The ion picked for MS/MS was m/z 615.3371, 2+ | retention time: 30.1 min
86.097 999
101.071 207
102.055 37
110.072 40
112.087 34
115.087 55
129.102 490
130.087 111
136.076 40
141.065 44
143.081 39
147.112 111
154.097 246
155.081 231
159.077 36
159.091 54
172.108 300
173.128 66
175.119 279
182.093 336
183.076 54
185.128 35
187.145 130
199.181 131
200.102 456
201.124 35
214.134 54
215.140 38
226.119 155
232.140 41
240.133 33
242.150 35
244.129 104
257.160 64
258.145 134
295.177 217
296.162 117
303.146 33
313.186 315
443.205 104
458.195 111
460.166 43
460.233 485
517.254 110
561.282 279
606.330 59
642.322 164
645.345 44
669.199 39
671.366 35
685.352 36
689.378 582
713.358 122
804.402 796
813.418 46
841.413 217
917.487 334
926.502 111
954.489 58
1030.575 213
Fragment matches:
m/z 175.119: y1 +R
m/z 232.140: y2 +G
m/z 460.233: y4 +PM
m/z 561.282: y5 +T
m/z 689.378: y6 +K
m/z 804.402: y7 +D
m/z 917.487: y8 +I
m/z 1030.575: y9 +L
m/z 200.102: b2 +QA
m/z 313.186: b3 +L
m/z 443.205: y4-NH3
m/z 671.366: y6-H2O
m/z 182.093: b2-H2O
m/z 183.076: b2-NH3
m/z 295.177: b3-H2O
m/z 296.162: b3-NH3
m/z 101.071: a1
m/z 172.108: a2
m/z 606.330: parent-H2O^2
m/z 185.128: internal-AL
m/z 244.129: internal-DK
m/z 86.097: immonium L/I
m/z 112.087: immonium R-NH3
Match: QALIDKTPMGR
Estimated confidence: 0.99
Monoisotopic mass: 1228.6598 Da | Matched intensity: 64% | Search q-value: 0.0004 | Neutral mass: 1228.660 Da

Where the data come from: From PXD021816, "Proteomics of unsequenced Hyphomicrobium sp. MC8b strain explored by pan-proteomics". Biological source: Hyphomicrobium sp. MC8b. Enzyme used for proteolysis: trypsin. Acquisition instrument: Q Exactive HF.